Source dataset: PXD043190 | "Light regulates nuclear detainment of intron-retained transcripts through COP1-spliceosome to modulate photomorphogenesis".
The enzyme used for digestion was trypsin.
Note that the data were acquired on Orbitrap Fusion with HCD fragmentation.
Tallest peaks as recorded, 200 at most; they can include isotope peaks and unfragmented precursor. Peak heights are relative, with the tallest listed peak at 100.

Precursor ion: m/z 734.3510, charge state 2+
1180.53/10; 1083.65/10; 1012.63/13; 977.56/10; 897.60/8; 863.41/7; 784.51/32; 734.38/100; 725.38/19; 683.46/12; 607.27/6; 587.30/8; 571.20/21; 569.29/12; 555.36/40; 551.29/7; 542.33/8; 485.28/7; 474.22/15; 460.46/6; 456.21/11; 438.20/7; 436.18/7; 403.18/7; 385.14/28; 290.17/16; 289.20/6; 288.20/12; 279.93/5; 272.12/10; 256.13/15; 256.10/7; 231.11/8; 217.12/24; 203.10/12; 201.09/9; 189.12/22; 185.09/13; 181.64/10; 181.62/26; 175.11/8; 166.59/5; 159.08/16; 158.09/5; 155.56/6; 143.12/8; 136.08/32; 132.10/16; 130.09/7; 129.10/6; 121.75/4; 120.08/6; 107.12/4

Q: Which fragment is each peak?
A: 132.10 -> y1 +L; 189.12 -> y2 +G; 290.17 -> y3 +T; 203.10 -> b2 +TT; 403.18 -> b4 +AE; 474.22 -> b5 +A; 587.30 -> b6 +L; 607.27 -> y6-NH3; 185.09 -> b2-H2O; 256.13 -> b3-H2O; 456.21 -> b5-H2O; 569.29 -> b6-H2O; 175.11 -> a2; 272.12 -> int(AEA); 436.18 -> int(GNYT); 136.08 -> Y immonium

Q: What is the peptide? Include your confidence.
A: {"TTAEALQEGNYTGL": 0.99}

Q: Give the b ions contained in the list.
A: b2, b4, b5 and b6.

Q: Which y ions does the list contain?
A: y1, y2 and y3.

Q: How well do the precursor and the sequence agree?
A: The m/z should be 734.3517 in theory, so the error is -1.0 ppm.

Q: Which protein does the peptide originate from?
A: Preprotein translocase subunit SCY1, chloroplastic (SCY1, Q38885), residues 318 to 331; the same sequence is also encoded elsewhere (other genes: 2).